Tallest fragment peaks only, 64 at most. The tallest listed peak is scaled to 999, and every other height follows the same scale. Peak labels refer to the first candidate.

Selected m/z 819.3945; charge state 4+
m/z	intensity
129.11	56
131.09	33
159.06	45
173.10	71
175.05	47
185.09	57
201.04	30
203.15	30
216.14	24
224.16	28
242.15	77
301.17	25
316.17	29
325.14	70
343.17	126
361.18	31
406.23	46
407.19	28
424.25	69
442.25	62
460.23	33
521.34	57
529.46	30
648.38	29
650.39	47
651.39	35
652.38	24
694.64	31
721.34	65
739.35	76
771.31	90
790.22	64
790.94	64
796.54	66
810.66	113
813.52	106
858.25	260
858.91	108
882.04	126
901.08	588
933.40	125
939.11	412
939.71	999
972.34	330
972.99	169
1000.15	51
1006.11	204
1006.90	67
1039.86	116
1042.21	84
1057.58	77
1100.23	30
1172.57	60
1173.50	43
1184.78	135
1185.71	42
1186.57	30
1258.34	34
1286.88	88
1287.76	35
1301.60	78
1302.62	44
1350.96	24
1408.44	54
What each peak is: 521.34 y4, 650.39 y5, 813.52 y6, 1057.58 y8, 529.46 y8²⁺, 1172.57 y9, 1301.60 y10, 1042.21 y17²⁺, 771.31 y19³⁺, 1184.78 y20²⁺, 1258.34 y21²⁺, 1286.88 y22²⁺, 858.25 y22³⁺, 882.04 y23³⁺, 1350.96 y24²⁺, 901.08 y24³⁺, 1408.44 y25²⁺, 939.11 y25³⁺, 972.34 y26³⁺, 1006.11 y27³⁺, 1039.86 y28³⁺, 159.06 b2, 361.18 b4, 460.23 b5, 129.11 y1-H2O, 796.54 y6-NH3, 933.40 y25-H2O³⁺, 242.15 b3-H2O, 343.17 b4-H2O, 442.25 b5-H2O, 131.09 a2, 1173.50 y9 13C, 1302.62 y10 13C
ID: GTTTVDGAGFGIDRPAELSKEDDEYEAFRK (very high)
Mods: none
Molecular formula: C141H216N38O52
Monoisotopic mass: 3273.5426 Da
Share of listed intensity explained: 59%
Backbone bonds with an ion: 17 of 29
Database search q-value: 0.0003
Protein's organism: Homo sapiens
Neutral mass: 3273.549 Da

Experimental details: Sample source (organism): Homo sapiens. Experimental condition: strain: HEK293T; material: cells; extract: GFP-Trap immunoprecipitate, on-bead tryptic digest. Cleaved with trypsin. The instrument was Orbitrap Fusion, and the fragmentation method was HCD. Fragments were measured at unit resolution, so match them within 0.5 m/z.